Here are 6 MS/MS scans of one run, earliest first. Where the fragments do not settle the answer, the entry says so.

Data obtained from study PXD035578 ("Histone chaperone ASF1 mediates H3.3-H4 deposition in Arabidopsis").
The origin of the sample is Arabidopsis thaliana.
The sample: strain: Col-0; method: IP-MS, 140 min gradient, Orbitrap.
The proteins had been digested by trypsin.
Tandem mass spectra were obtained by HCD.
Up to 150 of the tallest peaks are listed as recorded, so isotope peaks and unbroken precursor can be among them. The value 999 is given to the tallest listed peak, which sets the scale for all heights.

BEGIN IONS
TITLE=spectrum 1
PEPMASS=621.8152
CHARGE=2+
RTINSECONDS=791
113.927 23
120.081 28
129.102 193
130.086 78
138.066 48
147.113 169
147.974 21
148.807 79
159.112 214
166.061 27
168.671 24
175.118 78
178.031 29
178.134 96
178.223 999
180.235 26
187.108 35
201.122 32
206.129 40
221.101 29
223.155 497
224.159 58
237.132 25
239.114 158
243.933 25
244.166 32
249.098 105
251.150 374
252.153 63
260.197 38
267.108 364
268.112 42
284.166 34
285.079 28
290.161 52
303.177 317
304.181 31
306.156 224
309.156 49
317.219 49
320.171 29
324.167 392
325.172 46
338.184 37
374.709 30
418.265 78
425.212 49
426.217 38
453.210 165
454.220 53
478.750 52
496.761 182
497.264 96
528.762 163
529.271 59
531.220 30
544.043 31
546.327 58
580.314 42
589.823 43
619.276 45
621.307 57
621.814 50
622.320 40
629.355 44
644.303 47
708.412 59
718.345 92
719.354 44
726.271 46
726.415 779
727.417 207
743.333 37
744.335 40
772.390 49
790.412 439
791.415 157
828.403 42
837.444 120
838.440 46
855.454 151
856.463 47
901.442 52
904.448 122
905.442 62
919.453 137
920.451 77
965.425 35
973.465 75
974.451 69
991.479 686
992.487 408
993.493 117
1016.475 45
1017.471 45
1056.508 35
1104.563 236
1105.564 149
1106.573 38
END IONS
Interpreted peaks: 175.118 [y1] | 303.177 [y2] | 619.276 [y5] | 718.345 [y6] | 904.448 [y8] | 991.479 [y9] | 1104.563 [y10] | 251.150 [b2] | 338.184 [b3] | 425.212 [b4] | 973.465 [y9-18] | 974.451 [y9-17] | 320.171 [b3-18] | 223.155 [a2] | 224.159 [a2 M+1] | 252.153 [b2 M+1] | 304.181 [y2 M+1] | 719.354 [y6 M+1] | 992.487 [y9 M+1] | 993.493 [y9 M+2] | 1105.564 [y10 M+1] | 1106.573 [y10 M+2]
Proposed peptides:
* HLSSVVSNDQR as its M+1 isotope	98%
Chemical formula: C50H84N18O19; Theoretical neutral mass: 1240.6160 Da; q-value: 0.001; Precursor neutral mass: 1241.616 Da (M+1 peak)
Likely co-fragmented peptide: SVHEPM(ox)QTGLK, 2+, precursor 621.81. Ions: 147.113 [y1] | 187.108 [b2] | 260.197 [y2] | 317.219 [y3] | 324.167 [b3] | 418.265 [y4] | 453.210 [b4] | 546.327 [y5] | 790.412 [y7] | 919.453 [y8] | 1056.508 [y9]

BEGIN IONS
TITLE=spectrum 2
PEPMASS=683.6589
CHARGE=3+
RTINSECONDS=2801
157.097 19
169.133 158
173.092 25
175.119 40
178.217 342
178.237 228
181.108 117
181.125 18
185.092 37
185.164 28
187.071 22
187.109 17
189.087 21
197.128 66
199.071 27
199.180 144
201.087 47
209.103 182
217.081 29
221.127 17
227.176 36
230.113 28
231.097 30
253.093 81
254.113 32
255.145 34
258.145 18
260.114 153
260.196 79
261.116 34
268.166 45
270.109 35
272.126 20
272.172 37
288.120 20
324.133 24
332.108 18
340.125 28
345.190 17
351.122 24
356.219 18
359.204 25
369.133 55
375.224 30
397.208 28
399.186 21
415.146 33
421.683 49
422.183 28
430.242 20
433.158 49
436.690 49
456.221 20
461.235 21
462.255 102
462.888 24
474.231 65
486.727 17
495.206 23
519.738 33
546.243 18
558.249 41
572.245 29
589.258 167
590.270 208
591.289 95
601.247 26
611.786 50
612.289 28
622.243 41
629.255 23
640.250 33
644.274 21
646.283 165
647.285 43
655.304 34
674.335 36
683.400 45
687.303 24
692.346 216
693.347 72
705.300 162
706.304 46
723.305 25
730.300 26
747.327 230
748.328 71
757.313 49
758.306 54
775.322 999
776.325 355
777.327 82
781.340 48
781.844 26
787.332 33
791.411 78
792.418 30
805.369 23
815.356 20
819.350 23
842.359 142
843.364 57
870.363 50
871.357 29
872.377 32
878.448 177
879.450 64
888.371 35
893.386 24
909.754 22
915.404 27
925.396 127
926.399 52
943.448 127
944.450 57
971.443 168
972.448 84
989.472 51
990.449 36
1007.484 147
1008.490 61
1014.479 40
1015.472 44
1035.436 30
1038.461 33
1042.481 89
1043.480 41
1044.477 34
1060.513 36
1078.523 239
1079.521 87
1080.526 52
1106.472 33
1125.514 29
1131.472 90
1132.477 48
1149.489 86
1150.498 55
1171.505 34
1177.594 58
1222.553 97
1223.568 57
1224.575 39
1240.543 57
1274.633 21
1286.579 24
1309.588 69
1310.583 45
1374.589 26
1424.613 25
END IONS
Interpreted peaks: 260.196 [y2] | 375.224 [y3] | 462.255 [y4] | 692.346 [y6] | 791.411 [y7] | 878.448 [y8] | 1007.484 [y9] | 1078.523 [y10] | 1177.594 [y11] | 1274.633 [y12] | 345.190 [b3] | 474.231 [b4] | 589.258 [b5] | 646.283 [b6] | 775.322 [b7] | 872.377 [b8] | 436.690 [b8^2] | 971.443 [b9] | 1042.481 [b10] | 674.335 [y6-18] | 989.472 [y9-18] | 1060.513 [y10-18] | 456.221 [b4-18] | 629.255 [b6-17] | 757.313 [b7-18] | 1240.543 [b12-18] | 747.327 [a7] | 943.448 [a9] | 1014.479 [a10] | 169.133 [int(PV-28)] | 173.092 [int(AE-28)] | 187.071 [int(GE)] | 187.109 [int(SV)] | 189.087 [int(ST)] | 197.128 [int(PV)] | 199.071 [int(ES-18)] | 201.087 [int(AE)] | 217.081 [int(ES)] | 231.097 [int(TE)] | 268.166 [int(PVA)] | 270.109 [int(AES-18)] | 288.120 [int(AES)] | 332.108 [int(ESD)] | 397.208 [int(EPVA)] | 433.158 [int(STED)] | 647.285 [b6 M+1] | 693.347 [y6 M+1] | 748.328 [a7 M+1] | 776.325 [b7 M+1] | 777.327 [b7 M+2] | 792.418 [y7 M+1] | 879.450 [y8 M+1] | 944.450 [a9 M+1] | 972.448 [b9 M+1] | 1008.490 [y9 M+1] | 1043.480 [b10 M+1] | 1044.477 [b10 M+2] | 1079.521 [y10 M+1] | 1080.526 [y10 M+2]
Proposed peptides:
* RSTEDGEPVAESVTESDLK	99%
Chemical formula: C83H137N23O37; Theoretical neutral mass: 2047.9546 Da; Error: +0.1 ppm; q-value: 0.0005; Precursor neutral mass: 2047.955 Da

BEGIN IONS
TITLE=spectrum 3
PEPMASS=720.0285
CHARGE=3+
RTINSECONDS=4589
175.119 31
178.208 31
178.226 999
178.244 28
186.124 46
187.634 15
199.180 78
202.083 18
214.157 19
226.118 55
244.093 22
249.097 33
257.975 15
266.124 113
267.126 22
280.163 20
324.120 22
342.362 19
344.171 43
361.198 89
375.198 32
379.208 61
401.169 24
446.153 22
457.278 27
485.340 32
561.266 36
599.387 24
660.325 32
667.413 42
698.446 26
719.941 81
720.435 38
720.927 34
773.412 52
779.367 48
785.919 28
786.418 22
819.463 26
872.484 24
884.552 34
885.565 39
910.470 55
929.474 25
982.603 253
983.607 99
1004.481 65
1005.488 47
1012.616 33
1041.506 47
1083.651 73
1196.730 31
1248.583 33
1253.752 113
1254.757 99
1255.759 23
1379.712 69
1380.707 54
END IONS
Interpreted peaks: 375.198 [y3] | 561.266 [y5] | 660.325 [y6] | 773.412 [y7] | 910.470 [y8] | 1041.506 [y9] | 1379.712 [y13] | 266.124 [b2] | 379.208 [b3] | 779.367 [b7] | 1004.481 [b10] | 1248.583 [b12] | 249.097 [b2-17] | 361.198 [b3-18] | 226.118 [int(PGA)] | 267.126 [b2 M+1] | 1005.488 [b10 M+1] | 1380.707 [y13 M+1]
Proposed peptides:
* HQLPSSEPGALMHLVADNNK	99%
Chemical formula: C92H148N28O30S; Theoretical neutral mass: 2157.0637 Da; Error: -0.0 ppm; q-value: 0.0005; Precursor neutral mass: 2157.064 Da

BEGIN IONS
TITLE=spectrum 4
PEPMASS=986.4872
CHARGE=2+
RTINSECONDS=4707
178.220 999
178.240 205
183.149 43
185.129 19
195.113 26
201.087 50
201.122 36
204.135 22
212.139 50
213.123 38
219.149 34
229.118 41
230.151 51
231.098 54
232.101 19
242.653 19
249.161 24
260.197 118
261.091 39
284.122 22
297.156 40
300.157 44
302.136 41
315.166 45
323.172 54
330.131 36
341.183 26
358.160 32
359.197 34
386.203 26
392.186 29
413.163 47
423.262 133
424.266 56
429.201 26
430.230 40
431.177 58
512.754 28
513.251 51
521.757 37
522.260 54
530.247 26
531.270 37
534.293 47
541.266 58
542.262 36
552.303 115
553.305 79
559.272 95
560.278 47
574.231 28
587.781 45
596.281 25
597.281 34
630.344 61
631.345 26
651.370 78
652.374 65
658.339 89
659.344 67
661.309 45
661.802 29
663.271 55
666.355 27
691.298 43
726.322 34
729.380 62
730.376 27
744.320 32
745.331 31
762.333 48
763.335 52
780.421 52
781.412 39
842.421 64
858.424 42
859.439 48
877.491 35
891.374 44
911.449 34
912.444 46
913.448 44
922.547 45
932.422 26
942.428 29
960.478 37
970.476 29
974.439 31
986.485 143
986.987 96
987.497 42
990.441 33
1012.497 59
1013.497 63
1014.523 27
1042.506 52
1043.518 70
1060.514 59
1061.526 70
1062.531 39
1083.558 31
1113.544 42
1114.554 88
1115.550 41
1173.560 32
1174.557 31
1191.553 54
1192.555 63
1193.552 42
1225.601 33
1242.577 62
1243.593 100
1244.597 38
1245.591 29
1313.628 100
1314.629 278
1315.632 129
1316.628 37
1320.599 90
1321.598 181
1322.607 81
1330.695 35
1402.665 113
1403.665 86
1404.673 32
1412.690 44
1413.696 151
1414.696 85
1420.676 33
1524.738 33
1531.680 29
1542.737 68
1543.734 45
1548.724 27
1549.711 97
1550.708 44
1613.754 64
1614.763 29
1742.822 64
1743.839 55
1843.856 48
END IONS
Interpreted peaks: 260.197 [y2] | 423.262 [y3] | 552.303 [y4] | 651.370 [y5] | 780.421 [y6] | 911.449 [y7] | 1012.497 [y8] | 1113.544 [y9] | 1242.577 [y10] | 1313.628 [y11] | 1412.690 [y12] | 230.151 [b2] | 359.197 [b3] | 430.230 [b4] | 559.272 [b5] | 658.339 [b6] | 729.380 [b7] | 858.424 [b8] | 1060.514 [b10] | 1191.553 [b11] | 596.281 [b11^2] | 1320.599 [b12] | 1548.724 [b14] | 534.293 [y4-18] | 1524.738 [y13-17] | 212.139 [b2-18] | 213.123 [b2-17] | 341.183 [b3-18] | 541.266 [b5-18] | 942.428 [b9-17] | 1042.506 [b10-18] | 521.757 [b10-18^2] | 1173.560 [b11-18] | 1402.665 [b13-17] | 1531.680 [b14-17] | 630.344 [a6] | 284.122 [int(TEA-18)] | 300.157 [int(AEV)] | 302.136 [int(TEA)] | 330.131 [int(EAE)] | 358.160 [int(EVE)] | 429.201 [int(EAEV)] | 431.177 [int(TEAE)] | 424.266 [y3 M+1] | 522.260 [b10-18^2 M+1] | 553.305 [y4 M+1] | 560.278 [b5 M+1] | 631.345 [a6 M+1] | 652.374 [y5 M+1] | 659.344 [b6 M+1] | 912.444 [y7 M+1] | 913.448 [y7 M+2] | 1013.497 [y8 M+1] | 1043.518 [b10-18 M+1] | 1061.526 [b10 M+1] | 1062.531 [b10 M+2] | 1114.554 [y9 M+1] | 1115.550 [y9 M+2] | 1174.557 [b11-18 M+1] | 1192.555 [b11 M+1] | 1193.552 [b11 M+2] | 1314.629 [y11 M+1] | 1315.632 [y11 M+2] | 1316.628 [y11 M+3] | 1321.598 [b12 M+1] | 1322.607 [b12 M+2] | 1403.665 [b13-17 M+1] | 1404.673 [b13-17 M+2] | 1413.696 [y12 M+1] | 1414.696 [y12 M+2]
Proposed peptides:
* KTEAEVAETTMEVEYLK as its M+1 isotope	99%
Chemical formula: C85H139N19O32S; Theoretical neutral mass: 1969.9554 Da; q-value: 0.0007; Precursor neutral mass: 1970.960 Da (M+1 peak)

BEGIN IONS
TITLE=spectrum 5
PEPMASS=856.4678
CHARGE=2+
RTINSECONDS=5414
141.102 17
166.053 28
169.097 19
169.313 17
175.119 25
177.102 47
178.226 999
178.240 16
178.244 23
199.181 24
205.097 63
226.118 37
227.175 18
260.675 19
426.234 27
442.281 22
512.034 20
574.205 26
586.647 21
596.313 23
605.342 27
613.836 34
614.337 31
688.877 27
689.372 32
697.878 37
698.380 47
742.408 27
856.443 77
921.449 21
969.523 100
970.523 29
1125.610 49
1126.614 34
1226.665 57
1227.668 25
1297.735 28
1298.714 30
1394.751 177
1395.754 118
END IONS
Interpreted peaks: 442.281 [y4] | 605.342 [y5] | 742.408 [y6] | 969.523 [y8] | 1125.610 [y10] | 1226.665 [y11] | 613.836 [y11^2] | 1394.751 [y13] | 697.878 [y13^2] | 205.097 [b2] | 688.877 [y13-18^2] | 689.372 [y13-17^2] | 177.102 [a2] | 426.234 [int(PATGV)] | 614.337 [y11^2 M+1] | 698.380 [y13^2 M+1] | 970.523 [y8 M+1] | 1126.614 [y10 M+1] | 1227.668 [y11 M+1] | 1395.754 [y13 M+1]
Proposed peptides:
* GFLPATGVLNHYRPVA	99%
Chemical formula: C80H122N22O20; Theoretical neutral mass: 1710.9206 Da; Error: +0.3 ppm; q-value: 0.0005; Precursor neutral mass: 1710.921 Da

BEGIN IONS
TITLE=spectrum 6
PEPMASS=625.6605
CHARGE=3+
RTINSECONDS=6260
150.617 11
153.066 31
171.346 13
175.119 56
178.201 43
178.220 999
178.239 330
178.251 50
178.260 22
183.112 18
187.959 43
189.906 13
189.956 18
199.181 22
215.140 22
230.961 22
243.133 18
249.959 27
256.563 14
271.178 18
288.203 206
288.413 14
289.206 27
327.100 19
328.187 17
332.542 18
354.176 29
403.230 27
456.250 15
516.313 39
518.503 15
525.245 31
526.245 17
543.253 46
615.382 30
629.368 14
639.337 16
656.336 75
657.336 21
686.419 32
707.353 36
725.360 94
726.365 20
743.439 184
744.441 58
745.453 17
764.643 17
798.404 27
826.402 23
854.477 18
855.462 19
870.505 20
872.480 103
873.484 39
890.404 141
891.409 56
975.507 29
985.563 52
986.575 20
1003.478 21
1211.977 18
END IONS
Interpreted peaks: 175.119 [y1] | 288.203 [y2] | 403.230 [y3] | 516.313 [y4] | 615.382 [y5] | 686.419 [y6] | 743.439 [y7] | 872.480 [y8] | 985.563 [y9] | 543.253 [b4] | 656.336 [b5] | 890.404 [b7] | 1003.478 [b8] | 271.178 [y2-17] | 854.477 [y8-18] | 855.462 [y8-17] | 525.245 [b4-18] | 725.360 [b6-18] | 826.402 [b7-64] | 328.187 [int(VLD)] | 289.206 [y2 M+1] | 526.245 [b4-18 M+1] | 657.336 [b5 M+1] | 726.365 [b6-18 M+1] | 744.441 [y7 M+1] | 873.484 [y8 M+1] | 891.409 [b7 M+1] | 986.575 [y9 M+1]
Proposed peptides:
* (cam)-ERAEISM(ox)LEGAVLDIR	65%
Precursor neutral mass: 1873.960 Da